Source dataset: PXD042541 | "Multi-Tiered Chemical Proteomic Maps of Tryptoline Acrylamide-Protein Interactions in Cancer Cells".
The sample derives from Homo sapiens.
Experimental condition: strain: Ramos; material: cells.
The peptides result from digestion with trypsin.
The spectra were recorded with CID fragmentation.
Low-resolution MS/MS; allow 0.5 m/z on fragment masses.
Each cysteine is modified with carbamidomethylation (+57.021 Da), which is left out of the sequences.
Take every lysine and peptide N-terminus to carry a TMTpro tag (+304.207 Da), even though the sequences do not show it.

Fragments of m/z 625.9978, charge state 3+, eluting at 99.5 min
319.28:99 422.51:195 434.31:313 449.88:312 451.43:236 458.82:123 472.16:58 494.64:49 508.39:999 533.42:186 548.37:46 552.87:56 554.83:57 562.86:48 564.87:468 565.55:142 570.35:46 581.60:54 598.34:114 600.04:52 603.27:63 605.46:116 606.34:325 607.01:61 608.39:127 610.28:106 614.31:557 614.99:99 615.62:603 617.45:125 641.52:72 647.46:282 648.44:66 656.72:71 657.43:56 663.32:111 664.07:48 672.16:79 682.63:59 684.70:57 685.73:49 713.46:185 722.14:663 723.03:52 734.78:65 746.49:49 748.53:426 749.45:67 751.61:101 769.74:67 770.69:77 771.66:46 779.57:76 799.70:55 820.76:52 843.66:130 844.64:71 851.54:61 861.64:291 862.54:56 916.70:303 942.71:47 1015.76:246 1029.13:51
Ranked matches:
* ETFSFVLTNVDGSR - almost certain
Modified residues: only the fixed ones | Elemental formula: C77[13C]7H131N19[15N]2O27 | Monoisotopic mass: 1874.9699 Da | Mass error: +0.9 ppm | Bonds covered: 9 of 13 | Neutral mass: 1874.972 Da | Stretches of unproven order: E1-F3, S4-F5, G12-S13
Interpreted peaks:
319.28: y3+
434.31: y4+
533.42: y5+
647.46: y6+
748.53: y7+
861.64: y8+
682.63: b3+
916.70: b5+
1015.76: b6+
508.39: b6++
564.87: b7++
615.62: b8++
779.57: b11++
851.54: b13++
422.51: y8-H2O++
751.61: b4-H2O+
722.14: y13++ or b10++
648.44: y6+ isotope
749.45: y7+ isotope
862.54: y8+ isotope